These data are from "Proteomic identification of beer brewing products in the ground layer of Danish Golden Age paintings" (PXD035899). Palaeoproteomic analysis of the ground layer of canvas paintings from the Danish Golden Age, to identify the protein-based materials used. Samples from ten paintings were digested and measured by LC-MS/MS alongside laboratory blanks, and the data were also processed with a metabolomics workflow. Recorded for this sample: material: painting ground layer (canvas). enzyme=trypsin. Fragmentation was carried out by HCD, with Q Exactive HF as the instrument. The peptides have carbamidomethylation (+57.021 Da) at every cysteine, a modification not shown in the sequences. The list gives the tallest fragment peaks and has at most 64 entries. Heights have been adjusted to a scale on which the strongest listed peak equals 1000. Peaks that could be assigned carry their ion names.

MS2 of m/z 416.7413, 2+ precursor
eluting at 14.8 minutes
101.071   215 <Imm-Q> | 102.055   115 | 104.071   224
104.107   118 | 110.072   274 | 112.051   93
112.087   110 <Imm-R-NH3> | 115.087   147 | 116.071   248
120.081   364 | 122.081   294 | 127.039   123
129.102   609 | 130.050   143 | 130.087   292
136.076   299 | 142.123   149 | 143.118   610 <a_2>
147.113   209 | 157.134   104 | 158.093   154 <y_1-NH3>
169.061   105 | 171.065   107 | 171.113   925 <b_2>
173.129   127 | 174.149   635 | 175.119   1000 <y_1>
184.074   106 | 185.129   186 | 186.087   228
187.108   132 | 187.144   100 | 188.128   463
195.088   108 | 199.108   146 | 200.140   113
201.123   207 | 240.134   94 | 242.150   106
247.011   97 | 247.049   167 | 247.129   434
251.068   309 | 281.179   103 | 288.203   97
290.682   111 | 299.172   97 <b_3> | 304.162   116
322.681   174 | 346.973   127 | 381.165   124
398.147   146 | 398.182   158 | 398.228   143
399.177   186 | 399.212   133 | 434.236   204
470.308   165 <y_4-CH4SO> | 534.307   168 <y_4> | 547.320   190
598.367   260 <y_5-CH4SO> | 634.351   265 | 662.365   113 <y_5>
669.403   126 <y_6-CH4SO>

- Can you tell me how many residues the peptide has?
  Number of residues: 7.

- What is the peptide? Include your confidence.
  1. VAQVIM[Oxidation]R, probability 85%
2. something else, probability 15%

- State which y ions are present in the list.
  y1, y4 and y5.

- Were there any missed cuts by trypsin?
  Missed sites: 0.

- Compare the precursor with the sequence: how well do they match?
  The m/z should be 416.7391 in theory, so the error is +5.3 ppm.

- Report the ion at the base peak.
  The peak at m/z 175.119 is assigned to y_1, which represents the last residue (R), charge 1+.